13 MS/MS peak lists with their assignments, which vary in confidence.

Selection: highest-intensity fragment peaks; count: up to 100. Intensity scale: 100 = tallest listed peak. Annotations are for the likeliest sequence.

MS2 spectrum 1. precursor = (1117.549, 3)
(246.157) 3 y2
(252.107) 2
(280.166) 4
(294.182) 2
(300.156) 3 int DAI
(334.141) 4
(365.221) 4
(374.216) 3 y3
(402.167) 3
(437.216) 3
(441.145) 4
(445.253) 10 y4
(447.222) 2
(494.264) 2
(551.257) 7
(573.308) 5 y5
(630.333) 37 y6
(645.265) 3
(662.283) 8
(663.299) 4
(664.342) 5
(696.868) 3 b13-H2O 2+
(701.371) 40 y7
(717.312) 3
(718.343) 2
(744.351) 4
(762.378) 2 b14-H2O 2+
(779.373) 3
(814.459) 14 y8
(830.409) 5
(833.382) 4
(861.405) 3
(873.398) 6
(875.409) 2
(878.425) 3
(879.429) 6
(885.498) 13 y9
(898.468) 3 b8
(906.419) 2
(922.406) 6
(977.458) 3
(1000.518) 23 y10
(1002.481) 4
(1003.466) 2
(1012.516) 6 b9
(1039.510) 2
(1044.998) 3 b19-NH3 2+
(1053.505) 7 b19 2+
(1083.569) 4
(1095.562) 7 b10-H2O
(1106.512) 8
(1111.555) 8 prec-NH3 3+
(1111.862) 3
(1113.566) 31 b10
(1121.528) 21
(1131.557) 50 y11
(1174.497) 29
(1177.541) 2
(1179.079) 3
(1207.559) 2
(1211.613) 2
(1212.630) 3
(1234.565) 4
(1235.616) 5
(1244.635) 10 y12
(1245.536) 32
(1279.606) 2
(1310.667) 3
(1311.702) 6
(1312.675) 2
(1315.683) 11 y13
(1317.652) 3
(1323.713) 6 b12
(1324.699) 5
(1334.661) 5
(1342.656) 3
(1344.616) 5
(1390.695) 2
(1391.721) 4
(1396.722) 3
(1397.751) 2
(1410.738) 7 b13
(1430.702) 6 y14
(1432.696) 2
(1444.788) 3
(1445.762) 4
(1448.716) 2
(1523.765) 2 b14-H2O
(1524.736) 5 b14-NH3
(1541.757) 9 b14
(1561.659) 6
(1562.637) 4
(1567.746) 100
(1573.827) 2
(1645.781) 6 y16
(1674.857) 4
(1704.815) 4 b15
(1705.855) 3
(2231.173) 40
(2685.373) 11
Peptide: ATIIHAQYNTPISMYSQDAIMDAIAGQAQAR isolated at M+1 (prob. 0.99)
Mods: none
Theoretical neutral mass: 3348.6231 Da
Precursor neutral mass: 3349.625 Da (M+1 peak)

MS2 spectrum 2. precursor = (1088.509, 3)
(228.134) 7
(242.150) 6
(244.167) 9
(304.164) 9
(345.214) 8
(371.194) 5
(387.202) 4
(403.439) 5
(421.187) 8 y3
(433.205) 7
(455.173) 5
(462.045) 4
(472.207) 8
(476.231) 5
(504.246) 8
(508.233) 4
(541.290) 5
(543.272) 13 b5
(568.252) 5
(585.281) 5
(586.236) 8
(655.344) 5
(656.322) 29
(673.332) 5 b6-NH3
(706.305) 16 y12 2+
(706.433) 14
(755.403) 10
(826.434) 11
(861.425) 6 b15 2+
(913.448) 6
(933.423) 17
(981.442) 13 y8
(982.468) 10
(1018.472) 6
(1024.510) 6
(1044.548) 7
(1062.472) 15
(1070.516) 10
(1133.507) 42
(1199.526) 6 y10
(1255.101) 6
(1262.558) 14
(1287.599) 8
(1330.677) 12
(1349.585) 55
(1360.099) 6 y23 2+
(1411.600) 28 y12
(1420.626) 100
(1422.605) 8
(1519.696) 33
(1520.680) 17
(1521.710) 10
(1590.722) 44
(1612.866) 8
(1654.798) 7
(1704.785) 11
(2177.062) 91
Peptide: DTINVFPHISHTVIM(ox)EPDSMGQFEVNC(cam)K isolated at M+2 (prob. 0.55)
Precursor neutral mass: 3262.505 Da (M+2 peak)

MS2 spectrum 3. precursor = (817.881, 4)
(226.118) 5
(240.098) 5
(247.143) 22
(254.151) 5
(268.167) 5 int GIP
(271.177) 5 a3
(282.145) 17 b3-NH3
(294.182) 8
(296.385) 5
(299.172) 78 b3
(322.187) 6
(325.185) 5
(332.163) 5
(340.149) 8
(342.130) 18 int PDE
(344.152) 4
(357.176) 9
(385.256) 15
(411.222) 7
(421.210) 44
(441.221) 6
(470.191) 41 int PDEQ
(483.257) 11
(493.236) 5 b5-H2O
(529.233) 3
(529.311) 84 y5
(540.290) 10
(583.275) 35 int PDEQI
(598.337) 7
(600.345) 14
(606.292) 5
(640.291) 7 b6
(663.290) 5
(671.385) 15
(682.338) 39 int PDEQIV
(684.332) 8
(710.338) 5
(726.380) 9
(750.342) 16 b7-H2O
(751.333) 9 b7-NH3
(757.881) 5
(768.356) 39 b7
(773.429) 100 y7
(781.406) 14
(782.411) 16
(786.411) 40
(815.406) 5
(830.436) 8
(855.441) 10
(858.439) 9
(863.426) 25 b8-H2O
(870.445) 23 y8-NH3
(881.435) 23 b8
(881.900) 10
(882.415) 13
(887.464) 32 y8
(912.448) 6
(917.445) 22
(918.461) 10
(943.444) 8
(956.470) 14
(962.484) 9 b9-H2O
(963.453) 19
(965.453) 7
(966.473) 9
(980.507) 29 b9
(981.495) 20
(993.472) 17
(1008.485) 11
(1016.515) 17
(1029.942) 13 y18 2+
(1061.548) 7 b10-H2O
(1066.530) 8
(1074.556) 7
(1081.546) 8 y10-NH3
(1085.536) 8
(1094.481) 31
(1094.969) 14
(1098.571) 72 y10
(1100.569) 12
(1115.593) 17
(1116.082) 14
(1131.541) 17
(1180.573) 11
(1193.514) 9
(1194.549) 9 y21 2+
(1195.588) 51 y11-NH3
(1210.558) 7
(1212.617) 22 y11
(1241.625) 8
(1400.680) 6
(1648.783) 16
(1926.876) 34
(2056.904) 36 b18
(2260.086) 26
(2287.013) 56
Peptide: QGIPDEQIVVMMYDDIANNPNNPFPGSIR, carrying an aluminium ion in place of three protons (+23.958 Da) at an undetermined site (prob. 0.40)
Precursor neutral mass: 3267.495 Da

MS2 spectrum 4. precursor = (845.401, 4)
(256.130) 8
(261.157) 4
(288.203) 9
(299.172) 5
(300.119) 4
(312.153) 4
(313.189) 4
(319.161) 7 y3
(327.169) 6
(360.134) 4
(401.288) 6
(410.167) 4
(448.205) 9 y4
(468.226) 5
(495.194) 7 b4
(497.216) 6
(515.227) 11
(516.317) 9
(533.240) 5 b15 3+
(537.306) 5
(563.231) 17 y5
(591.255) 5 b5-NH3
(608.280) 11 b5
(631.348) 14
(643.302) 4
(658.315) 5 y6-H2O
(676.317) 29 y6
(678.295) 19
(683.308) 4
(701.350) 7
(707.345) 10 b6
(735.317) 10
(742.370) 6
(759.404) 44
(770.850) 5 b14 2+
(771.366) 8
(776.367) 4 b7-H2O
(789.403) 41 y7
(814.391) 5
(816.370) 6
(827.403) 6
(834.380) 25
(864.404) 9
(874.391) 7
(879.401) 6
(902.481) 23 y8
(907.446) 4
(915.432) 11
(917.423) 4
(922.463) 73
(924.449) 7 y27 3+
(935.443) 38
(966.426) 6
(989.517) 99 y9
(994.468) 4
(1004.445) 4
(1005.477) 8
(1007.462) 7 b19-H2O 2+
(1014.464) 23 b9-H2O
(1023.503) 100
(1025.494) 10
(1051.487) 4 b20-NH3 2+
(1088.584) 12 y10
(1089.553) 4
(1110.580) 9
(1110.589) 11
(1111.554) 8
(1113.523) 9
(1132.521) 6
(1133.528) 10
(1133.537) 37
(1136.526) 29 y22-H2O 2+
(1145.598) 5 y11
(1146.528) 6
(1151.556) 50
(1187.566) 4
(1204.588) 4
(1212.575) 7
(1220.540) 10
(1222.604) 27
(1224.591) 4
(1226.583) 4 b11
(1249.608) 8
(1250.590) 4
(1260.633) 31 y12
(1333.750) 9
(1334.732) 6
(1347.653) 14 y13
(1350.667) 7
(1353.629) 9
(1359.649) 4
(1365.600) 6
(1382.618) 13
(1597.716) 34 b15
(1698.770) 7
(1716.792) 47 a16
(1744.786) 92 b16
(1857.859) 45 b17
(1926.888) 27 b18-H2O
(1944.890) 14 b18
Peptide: NDQHIVSTHGHQADGFISSSN(deam)GVSLLLDEGDK (prob. 0.90)
Mods: deamidation on N21
Theoretical neutral mass: 3377.5760 Da
Precursor neutral mass: 3377.575 Da

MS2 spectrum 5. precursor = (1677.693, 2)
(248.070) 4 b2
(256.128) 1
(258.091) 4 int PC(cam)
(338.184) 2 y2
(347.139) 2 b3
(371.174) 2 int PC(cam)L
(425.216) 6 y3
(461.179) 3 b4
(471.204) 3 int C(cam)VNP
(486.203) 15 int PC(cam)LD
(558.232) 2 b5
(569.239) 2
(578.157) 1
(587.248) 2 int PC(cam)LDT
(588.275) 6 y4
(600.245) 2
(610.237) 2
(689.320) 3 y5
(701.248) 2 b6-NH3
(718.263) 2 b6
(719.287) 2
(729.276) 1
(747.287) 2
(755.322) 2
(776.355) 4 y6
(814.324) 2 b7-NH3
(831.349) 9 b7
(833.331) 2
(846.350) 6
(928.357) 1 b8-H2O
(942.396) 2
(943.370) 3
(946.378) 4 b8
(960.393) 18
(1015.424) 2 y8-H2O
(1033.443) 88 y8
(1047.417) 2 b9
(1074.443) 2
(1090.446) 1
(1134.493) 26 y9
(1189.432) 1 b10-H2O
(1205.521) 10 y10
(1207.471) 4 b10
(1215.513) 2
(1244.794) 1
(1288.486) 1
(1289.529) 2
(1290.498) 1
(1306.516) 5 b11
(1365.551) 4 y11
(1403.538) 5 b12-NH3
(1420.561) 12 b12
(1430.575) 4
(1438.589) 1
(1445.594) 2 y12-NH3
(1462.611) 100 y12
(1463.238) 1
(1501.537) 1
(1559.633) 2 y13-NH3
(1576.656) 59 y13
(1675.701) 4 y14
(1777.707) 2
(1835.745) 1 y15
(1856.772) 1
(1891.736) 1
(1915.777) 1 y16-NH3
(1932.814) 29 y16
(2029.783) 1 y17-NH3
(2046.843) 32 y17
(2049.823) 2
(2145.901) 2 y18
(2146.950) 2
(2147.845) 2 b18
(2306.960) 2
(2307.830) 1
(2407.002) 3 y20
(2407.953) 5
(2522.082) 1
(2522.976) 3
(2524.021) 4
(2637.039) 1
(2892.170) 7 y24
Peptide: SC(cam)VNPC(cam)LDTC(cam)VNPC(cam)VNPC(cam)ATPC(cam)STYSYR isolated at M+2 (prob. 0.99)
Mods: carbamidomethylation on C2, carbamidomethylation on C6, carbamidomethylation on C10, carbamidomethylation on C14, carbamidomethylation on C18 and carbamidomethylation on C22
Theoretical neutral mass: 3351.3545 Da
Precursor neutral mass: 3353.371 Da (M+2 peak)

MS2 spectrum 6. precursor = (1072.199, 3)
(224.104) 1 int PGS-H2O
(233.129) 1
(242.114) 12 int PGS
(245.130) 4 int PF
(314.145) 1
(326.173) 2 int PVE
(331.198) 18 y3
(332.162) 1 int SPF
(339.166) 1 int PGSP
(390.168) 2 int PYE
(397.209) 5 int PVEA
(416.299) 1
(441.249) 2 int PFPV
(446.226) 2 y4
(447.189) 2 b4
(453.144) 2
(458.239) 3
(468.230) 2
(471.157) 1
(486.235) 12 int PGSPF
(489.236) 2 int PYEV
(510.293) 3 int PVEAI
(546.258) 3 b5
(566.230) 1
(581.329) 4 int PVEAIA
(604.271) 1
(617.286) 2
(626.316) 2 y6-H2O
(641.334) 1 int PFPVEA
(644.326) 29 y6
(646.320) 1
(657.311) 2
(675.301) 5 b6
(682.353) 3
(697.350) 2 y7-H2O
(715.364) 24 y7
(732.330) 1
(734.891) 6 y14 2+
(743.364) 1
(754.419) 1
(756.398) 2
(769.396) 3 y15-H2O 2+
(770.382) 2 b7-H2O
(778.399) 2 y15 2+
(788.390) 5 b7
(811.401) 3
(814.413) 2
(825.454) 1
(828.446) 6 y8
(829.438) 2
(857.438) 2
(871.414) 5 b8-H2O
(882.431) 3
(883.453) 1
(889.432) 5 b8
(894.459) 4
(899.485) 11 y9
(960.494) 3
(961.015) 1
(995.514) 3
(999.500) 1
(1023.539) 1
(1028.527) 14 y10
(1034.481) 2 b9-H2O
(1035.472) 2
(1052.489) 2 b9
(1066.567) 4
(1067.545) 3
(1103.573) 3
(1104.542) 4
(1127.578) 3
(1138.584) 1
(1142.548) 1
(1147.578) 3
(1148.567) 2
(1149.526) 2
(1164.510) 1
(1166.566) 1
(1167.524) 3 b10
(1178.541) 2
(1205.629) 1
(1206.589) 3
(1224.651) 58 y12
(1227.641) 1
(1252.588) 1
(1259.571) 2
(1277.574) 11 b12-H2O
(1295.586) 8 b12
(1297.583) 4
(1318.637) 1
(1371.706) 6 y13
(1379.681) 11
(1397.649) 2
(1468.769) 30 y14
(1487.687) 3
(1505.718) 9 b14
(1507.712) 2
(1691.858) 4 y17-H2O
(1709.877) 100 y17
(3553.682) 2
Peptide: GPYEVELTYDGAPIPGSPFPVEAIAPTDPSK (prob. 0.75)
Precursor neutral mass: 3213.575 Da

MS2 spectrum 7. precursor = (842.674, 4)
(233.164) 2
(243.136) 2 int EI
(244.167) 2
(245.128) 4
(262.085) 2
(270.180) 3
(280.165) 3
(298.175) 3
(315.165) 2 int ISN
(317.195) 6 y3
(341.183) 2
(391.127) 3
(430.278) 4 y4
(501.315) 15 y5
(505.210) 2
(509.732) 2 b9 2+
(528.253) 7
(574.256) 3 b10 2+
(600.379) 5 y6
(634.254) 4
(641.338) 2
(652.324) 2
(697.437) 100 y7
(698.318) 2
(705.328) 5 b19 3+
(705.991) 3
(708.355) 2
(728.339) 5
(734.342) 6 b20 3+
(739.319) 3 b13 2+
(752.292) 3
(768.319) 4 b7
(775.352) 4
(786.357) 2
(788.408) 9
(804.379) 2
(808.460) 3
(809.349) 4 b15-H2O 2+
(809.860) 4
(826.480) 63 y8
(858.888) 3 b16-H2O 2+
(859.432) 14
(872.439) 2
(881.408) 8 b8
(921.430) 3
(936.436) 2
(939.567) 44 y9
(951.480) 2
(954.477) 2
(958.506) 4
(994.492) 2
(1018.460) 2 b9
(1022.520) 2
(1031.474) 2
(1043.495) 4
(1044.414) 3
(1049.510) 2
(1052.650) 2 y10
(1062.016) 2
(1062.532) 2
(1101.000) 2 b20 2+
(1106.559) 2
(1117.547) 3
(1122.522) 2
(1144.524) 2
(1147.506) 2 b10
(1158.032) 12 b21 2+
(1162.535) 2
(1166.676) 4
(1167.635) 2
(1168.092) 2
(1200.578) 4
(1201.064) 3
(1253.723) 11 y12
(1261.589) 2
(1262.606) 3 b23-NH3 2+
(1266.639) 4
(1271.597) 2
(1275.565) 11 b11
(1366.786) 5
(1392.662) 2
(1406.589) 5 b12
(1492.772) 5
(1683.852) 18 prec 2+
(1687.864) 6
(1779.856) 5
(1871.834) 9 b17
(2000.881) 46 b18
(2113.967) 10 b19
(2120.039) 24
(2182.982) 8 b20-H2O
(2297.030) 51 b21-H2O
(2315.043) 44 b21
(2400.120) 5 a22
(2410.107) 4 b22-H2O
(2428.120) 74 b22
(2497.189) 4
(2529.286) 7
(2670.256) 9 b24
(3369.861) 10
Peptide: DDISHEALHEQMAASVHEISNLIEPVAIAAR isolated at M+1 (prob. 0.99)
Mods: none
Theoretical neutral mass: 3365.6674 Da
Precursor neutral mass: 3366.667 Da (M+1 peak)

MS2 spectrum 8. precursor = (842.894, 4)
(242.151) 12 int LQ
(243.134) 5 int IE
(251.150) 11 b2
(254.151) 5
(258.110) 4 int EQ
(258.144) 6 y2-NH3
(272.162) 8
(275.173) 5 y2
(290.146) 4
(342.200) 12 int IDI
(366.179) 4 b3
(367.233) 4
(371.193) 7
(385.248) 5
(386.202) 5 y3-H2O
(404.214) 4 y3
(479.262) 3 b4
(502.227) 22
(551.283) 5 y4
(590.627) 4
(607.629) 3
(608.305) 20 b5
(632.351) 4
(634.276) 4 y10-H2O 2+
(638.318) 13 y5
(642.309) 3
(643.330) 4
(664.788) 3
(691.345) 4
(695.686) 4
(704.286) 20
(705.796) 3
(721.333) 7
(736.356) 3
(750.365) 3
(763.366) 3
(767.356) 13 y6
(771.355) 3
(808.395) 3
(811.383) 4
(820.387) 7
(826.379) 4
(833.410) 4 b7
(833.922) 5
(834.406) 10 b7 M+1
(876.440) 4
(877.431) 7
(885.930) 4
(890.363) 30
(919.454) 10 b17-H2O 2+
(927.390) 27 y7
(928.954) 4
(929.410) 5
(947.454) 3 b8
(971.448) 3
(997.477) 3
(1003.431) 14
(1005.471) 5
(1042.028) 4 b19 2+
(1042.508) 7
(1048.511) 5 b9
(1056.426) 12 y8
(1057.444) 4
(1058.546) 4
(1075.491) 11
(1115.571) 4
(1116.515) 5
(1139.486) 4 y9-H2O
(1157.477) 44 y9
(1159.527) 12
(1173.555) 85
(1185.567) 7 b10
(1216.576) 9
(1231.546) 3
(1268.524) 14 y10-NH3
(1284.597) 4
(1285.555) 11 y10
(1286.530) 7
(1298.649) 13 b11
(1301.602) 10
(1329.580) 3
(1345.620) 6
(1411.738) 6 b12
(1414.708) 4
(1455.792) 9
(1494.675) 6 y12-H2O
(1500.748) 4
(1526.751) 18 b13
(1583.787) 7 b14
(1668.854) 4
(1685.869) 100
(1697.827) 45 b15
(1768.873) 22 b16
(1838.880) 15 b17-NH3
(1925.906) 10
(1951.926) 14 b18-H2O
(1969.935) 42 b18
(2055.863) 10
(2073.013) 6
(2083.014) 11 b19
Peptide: HIDIEPQNTHILDGNASNLQTEC(cam)ESFEQK isolated at M+1 (prob. 0.90)
Mods: carbamidomethylation on C23
Theoretical neutral mass: 3366.5423 Da
Precursor neutral mass: 3367.547 Da (M+1 peak)

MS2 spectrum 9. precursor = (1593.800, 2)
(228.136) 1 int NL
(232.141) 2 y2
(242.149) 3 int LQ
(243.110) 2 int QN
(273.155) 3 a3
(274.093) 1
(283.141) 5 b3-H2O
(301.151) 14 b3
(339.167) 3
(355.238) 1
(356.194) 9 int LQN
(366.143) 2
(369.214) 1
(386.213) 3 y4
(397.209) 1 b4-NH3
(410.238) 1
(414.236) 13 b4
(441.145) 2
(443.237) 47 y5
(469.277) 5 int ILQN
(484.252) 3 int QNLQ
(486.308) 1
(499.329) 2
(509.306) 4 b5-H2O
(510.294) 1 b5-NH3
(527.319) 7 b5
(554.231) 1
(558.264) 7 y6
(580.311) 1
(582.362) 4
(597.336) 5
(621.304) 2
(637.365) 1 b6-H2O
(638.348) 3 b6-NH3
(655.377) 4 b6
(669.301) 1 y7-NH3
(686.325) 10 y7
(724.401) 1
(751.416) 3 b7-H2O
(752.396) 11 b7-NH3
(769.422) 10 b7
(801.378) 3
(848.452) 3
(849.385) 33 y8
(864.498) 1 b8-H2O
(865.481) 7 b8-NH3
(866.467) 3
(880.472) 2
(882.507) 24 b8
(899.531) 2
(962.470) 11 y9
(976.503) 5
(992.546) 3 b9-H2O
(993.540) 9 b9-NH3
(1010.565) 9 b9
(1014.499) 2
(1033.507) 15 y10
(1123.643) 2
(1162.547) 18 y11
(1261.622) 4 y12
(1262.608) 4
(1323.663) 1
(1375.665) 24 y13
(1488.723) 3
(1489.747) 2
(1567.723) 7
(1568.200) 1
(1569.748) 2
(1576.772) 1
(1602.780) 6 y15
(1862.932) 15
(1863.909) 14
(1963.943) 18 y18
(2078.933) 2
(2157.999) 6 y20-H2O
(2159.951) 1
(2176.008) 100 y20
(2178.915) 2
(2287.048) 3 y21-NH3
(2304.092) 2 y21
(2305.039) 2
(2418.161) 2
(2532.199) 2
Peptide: NSVILQNLQPDTPYNINVEAIYQDGPGGR isolated at M+1 (prob. 0.99)
Mods: none
Theoretical neutral mass: 3184.5789 Da
Precursor neutral mass: 3185.585 Da (M+1 peak)

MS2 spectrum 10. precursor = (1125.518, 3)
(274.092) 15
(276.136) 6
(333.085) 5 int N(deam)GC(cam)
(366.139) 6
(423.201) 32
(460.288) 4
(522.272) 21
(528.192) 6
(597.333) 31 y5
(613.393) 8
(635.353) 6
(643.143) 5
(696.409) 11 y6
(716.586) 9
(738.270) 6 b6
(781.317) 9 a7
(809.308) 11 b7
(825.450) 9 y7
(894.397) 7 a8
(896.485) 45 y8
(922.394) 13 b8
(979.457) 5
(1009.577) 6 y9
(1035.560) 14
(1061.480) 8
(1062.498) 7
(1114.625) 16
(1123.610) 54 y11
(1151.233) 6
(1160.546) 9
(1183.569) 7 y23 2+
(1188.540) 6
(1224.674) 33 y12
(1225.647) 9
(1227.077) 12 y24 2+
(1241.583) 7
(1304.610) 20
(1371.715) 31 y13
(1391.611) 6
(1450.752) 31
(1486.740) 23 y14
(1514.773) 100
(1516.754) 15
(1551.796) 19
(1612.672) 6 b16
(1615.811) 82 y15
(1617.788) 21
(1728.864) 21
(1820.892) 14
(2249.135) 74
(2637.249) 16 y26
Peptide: LN(deam)GC(cam)YEALSGGTTTEGFEDFTGGIAEVHELAK (prob. 0.85)
Mods: deamidation on N2 and carbamidomethylation on C4
Theoretical neutral mass: 3373.5296 Da
Precursor neutral mass: 3373.532 Da

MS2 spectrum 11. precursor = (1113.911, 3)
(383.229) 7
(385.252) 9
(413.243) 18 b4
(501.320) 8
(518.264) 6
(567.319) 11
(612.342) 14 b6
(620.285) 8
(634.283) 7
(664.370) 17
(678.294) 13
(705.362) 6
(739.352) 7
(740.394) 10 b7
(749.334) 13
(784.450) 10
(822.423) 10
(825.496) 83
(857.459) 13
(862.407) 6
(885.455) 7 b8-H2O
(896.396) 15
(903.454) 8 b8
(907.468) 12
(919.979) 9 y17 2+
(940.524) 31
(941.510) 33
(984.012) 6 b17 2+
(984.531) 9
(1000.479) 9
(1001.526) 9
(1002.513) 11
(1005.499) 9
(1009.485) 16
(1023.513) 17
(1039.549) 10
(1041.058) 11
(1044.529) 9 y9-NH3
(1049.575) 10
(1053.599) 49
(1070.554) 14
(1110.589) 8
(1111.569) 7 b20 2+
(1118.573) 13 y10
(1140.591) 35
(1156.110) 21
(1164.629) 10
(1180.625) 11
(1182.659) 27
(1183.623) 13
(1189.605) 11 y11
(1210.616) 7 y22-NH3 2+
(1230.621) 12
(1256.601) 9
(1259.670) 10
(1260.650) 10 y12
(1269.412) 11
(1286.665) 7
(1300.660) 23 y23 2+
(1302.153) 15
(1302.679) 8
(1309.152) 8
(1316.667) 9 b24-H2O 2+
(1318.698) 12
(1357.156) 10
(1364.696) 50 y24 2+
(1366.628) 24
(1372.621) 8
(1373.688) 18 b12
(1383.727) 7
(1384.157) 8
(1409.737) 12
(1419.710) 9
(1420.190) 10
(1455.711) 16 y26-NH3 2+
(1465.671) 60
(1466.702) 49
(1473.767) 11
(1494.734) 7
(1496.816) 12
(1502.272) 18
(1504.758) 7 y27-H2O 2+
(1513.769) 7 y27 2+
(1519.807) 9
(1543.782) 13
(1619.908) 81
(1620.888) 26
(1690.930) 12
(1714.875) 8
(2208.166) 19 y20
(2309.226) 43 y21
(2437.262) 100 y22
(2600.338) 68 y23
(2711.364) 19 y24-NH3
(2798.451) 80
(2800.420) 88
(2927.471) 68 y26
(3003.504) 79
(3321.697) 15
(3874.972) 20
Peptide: ALEVQAQYQTQLQSLAH(cam)LAAGLEEELSSVR (prob. 0.35)
Precursor neutral mass: 3338.711 Da

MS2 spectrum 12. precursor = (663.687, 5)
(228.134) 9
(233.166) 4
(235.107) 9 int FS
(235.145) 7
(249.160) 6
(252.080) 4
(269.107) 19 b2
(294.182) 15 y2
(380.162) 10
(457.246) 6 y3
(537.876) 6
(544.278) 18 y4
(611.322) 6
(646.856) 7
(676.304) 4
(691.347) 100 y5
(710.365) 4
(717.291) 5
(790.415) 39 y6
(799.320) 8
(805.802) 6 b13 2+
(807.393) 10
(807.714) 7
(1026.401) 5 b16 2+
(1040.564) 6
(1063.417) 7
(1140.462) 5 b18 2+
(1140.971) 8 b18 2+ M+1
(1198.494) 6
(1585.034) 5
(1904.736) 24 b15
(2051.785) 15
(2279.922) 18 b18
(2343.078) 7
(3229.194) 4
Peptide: MHSEDSPDHH(cam)DHQFFFLDNMVFSYFK (prob. 0.10) or MHSEDSPDHHDH(cam)QFFFLDNMVFSYFK (prob. 0.10) or MHSEDSPDH(cam)HDHQFFFLDNMVFSYFK (prob. 0.10)
Too few site-determining ions to place the modification firmly.
Precursor neutral mass: 3313.399 Da

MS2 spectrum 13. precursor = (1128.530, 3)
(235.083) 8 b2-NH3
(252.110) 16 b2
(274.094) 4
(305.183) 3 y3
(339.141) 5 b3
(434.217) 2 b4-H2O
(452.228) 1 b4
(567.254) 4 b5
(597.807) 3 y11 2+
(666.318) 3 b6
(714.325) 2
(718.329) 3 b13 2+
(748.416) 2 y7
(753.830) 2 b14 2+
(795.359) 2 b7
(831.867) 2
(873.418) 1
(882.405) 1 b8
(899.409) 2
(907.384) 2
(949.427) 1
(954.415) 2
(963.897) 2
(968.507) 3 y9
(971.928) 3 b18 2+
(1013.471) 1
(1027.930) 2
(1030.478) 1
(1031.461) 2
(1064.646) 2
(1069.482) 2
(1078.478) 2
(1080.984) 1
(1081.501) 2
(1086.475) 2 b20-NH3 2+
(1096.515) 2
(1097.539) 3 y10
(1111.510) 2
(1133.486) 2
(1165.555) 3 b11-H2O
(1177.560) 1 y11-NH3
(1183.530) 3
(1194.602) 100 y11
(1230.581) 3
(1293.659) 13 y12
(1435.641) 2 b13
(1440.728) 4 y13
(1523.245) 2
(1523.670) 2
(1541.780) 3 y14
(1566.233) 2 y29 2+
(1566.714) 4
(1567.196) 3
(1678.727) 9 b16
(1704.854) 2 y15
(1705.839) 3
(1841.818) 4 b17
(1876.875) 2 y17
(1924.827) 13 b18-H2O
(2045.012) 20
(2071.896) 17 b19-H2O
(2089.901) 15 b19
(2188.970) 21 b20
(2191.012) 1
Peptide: NHSLDVESSTIHDAGDYTFVPEGYTQTLSAK isolated at M+1 (prob. 0.99)
Mods: none
Theoretical neutral mass: 3381.5637 Da
Precursor neutral mass: 3382.568 Da (M+1 peak)

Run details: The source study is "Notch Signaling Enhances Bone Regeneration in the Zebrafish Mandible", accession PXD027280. The sample was prepared from Danio rerio. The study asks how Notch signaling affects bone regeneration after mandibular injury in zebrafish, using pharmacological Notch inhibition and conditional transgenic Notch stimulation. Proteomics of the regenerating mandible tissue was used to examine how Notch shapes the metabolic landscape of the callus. The sample was digested using trypsin. Source instrument: Q Exactive HF. Multiply charged fragments may be listed at their singly charged m/z, since the data were charge-deconvoluted.